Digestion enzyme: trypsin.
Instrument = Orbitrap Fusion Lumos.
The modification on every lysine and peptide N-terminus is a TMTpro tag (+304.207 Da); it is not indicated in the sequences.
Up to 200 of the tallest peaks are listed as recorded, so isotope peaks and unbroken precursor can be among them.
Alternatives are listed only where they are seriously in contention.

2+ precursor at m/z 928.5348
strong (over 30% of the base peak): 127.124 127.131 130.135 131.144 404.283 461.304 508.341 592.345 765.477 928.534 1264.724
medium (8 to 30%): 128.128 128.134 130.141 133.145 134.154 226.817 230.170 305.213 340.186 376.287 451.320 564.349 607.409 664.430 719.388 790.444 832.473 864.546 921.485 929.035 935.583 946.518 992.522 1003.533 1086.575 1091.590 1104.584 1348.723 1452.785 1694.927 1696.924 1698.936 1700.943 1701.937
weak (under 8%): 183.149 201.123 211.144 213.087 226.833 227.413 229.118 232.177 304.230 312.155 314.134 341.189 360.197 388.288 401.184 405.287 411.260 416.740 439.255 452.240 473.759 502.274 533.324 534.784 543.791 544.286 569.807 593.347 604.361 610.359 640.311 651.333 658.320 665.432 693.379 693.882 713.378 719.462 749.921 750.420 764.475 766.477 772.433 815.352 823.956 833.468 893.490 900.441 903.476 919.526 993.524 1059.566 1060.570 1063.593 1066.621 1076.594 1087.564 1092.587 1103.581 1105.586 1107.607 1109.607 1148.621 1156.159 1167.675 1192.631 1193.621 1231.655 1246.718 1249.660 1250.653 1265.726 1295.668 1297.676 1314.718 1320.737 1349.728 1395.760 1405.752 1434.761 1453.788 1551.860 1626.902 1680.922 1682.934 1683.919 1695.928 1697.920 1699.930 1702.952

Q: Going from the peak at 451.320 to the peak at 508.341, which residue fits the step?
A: Gap 57.021: glycine (G), residue mass 57.021.

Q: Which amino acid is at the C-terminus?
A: It is lysine (K).

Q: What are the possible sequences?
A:
1. VGMPTMAVTGVGK [high, 99%]

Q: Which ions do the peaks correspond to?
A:
m/z 928.53: p++
m/z 592.35: b(3)
m/z 404.28: b(1)
m/z 131.14: reporter ion
m/z 508.34: y(2)
m/z 127.13: reporter ion
m/z 1264.72: y(10)
m/z 130.14: reporter ion
m/z 765.48: y(5)
m/z 127.12: reporter ion
m/z 461.30: b(2)
m/z 128.13: reporter ion
m/z 128.13: reporter ion
m/z 134.15: reporter ion
m/z 664.43: y(4)
m/z 130.14: reporter ion
m/z 929.04: p++ M+1
m/z 564.35: a(3)
m/z 992.52: b(7)
m/z 1091.59: b(8)
m/z 1452.79: y(12)
m/z 133.15: reporter ion
m/z 935.58: y(7)
m/z 376.29: a(1)
m/z 864.55: y(6)
m/z 921.49: b(6)
m/z 305.21: cleaved tag
m/z 451.32: y(1)
m/z 790.44: b(5)
m/z 607.41: y(3)
m/z 1348.72: b(11)
m/z 1192.63: b(9)
m/z 1249.66: b(10)
m/z 1066.62: y(8)
m/z 1265.73: y(10) M+1
m/z 401.18: internal PTMA
m/z 893.49: a(6)
m/z 593.35: b(3) M+1
m/z 919.53: p-H2O++
m/z 766.48: y(5) M+1
m/z 1405.75: b(12)
m/z 1092.59: b(8) M+1
m/z 903.48: b(6)-H2O
m/z 1320.74: a(11)
m/z 1246.72: y(10)-H2O
m/z 1349.73: b(11) M+1
m/z 993.52: b(7) M+1
m/z 1231.66: b(10)-H2O
m/z 1063.59: a(8)
m/z 405.29: b(1) M+1
m/z 1453.79: y(12) M+1
m/z 201.12: internal VT
m/z 1395.76: y(11)
m/z 1167.68: y(9)
m/z 1250.65: b(10) M+1
m/z 772.43: b(5)-H2O
m/z 665.43: y(4) M+1

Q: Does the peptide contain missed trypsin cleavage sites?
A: Zero missed sites.

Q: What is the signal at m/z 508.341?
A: Peak at m/z 508.341, assigned y(2): the last 2 residues (GK), charge 1+.

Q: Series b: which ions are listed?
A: b1, b2, b3, b5, b6, b7, b8, b9, b10, b11 and b12.

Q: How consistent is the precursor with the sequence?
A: Using the theoretical m/z of 928.5351, one obtains an error of -0.3 ppm.